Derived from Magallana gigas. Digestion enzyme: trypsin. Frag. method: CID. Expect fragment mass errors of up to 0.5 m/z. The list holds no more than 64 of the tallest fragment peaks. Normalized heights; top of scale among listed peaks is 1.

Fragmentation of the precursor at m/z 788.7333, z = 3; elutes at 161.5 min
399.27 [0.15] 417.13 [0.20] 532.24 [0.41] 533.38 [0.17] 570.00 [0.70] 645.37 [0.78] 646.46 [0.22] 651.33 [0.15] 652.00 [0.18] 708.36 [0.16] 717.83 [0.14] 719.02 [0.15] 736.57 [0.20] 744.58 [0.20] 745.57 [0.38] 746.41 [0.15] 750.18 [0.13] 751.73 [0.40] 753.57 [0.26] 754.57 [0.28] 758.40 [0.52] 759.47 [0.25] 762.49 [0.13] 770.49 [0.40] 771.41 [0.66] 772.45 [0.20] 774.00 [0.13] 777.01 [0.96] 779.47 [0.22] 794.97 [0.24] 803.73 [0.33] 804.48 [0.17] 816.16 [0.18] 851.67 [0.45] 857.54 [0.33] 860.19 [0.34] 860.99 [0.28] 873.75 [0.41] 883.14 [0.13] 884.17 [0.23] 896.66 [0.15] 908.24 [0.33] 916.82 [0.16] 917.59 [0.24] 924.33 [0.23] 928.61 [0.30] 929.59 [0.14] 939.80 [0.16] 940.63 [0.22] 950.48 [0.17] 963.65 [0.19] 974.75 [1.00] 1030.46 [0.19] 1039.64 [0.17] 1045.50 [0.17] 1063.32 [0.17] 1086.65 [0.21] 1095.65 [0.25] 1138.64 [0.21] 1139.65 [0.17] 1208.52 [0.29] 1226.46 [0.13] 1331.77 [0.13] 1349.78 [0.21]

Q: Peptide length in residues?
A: The peptide has 21 residues.

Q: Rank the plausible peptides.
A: (+42.01)-ASSETTDESLYPIAVLIDELR (prob. 0.99)

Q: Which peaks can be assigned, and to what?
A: 532.24 = y4, 645.37 = y5 +I, 758.40 = y6 +L, 857.54 = y7 +V, 928.61 = y8 +A, 1138.64 = y10 +PI, 570.00 = y10++, 651.33 = y11++ +Y, 751.73 = y13++ +SL, 816.16 = y14++ +E, 873.75 = y15++ +D, 924.33 = y16++ +T, 417.13 = b4, 950.48 = b9, 1226.46 = b11 +LY, 719.02 = b13++ +PI, 754.57 = b14++ +A, 803.73 = b15++ +V, 860.19 = b16++ +L, 1095.65 = b20++, 399.27 = y3-H2O, 1208.52 = b11-H2O, 745.57 = b14-H2O++, 794.97 = b15-H2O++, 851.67 = b16-H2O++, 908.24 = b17-H2O++, 1086.65 = b20-H2O++, 974.75 = y17++ or b18++, 533.38 = y4 isotope, 646.46 = y5 isotope, 759.47 = y6 isotope, 929.59 = y8 isotope, 1139.65 = y10 isotope

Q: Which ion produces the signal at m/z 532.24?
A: At m/z 532.24: y4, corresponding to the last 4 residues (DELR), charge 1+.

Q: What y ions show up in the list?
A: y4, y5, y6, y7, y8, y10, y11, y13, y14, y15 and y16.